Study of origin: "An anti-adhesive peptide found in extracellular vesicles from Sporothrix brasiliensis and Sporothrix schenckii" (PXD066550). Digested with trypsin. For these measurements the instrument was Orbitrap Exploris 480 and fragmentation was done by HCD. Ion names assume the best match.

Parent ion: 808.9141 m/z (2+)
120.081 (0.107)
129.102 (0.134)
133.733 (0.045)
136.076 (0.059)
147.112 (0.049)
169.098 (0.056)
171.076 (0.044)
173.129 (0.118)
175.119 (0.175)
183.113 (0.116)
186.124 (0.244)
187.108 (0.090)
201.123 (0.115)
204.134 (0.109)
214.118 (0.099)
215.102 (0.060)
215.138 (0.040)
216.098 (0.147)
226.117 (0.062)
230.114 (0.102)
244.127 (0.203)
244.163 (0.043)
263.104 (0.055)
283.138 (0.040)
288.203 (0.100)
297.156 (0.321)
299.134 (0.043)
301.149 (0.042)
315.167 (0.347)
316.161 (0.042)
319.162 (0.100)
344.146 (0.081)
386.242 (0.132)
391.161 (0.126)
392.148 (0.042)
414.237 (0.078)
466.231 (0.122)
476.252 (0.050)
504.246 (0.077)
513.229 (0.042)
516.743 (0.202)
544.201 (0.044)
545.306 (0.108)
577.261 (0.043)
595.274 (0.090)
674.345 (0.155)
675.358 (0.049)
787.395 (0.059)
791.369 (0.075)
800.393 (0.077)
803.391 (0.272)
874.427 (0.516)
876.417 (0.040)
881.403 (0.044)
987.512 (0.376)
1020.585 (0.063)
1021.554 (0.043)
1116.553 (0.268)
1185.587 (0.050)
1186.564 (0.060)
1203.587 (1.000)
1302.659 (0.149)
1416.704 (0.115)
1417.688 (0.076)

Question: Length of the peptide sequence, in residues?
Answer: Residue count: 14.

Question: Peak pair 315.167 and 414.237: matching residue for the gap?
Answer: Gap: 99.070 | Match: valine (V) | Residue mass: 99.068

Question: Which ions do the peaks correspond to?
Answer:
175.119	y1
288.203	y2
545.306	y4
674.345	y5
803.391	y6
874.427	y7
987.512	y8
1116.553	y9
1203.587	y10
1302.659	y11
1416.704	y12
201.123	b2
315.167	b3
414.237	b4
1185.587	y10-H2O
1186.564	y10-NH3
183.113	b2-H2O
297.156	b3-H2O
173.129	a2
386.242	a4
800.393	precursor-NH3^2+
169.098	int. VS-H2O
186.124	int. NV-CO
187.108	int. VS
214.118	int. NV
216.098	int. TN
301.149	int. NVS

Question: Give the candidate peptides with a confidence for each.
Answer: VTNVSELAEEQELR, 99%